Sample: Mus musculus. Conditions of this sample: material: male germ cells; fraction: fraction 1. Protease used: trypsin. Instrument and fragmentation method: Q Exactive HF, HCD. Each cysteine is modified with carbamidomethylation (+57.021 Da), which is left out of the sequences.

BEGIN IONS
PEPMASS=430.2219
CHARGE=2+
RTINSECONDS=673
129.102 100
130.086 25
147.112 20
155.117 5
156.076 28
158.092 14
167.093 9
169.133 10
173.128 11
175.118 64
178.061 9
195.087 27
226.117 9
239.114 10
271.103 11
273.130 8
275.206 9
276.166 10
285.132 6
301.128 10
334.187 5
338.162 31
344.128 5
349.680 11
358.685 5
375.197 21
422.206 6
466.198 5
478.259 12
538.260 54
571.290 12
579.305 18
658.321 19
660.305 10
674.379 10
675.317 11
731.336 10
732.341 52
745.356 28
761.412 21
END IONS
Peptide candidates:
#1 KANFKDH (fairly confident, 90%)
Molecular formula: C38H58N12O11
Theoretical neutral mass: 858.4348 Da
Explained intensity: 8%
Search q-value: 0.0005
Source protein: Enoyl-CoA hydratase, mitochondrial (Echs1, Q8BH95)
Species: Mus musculus
Precursor neutral mass: 858.429 Da
Marked peaks: 156.076 y_1, 271.103 y_2, 660.305 y_5, 731.336 y_6